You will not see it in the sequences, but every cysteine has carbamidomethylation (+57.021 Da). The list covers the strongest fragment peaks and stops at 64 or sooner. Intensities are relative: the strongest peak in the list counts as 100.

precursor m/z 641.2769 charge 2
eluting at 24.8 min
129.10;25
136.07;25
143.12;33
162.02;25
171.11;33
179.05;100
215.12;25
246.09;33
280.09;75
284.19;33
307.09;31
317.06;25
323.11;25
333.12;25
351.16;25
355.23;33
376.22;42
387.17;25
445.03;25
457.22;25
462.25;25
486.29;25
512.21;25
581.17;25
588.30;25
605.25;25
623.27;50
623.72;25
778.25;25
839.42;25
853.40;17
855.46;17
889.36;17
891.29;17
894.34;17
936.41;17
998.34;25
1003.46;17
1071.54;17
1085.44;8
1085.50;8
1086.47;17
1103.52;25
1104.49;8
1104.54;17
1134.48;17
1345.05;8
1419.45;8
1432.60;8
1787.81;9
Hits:
#1 GILAMDESNATC - 0.80
Neutral mass: 1280.539 Da
Identified fragments:
- 143.12: a2
- 171.11: b2
- 179.05: y1
- 280.09: y2
- 333.12: y3-H2O
- 355.23: b4
- 778.25: y7-H2O
- 998.34: y9
- 1085.50: b11-H2O
- 1086.47: b11-NH3
- 1103.52: b11

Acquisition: Enzymatic digestion was performed using trypsin. Acquisition was done on TripleTOF 5600.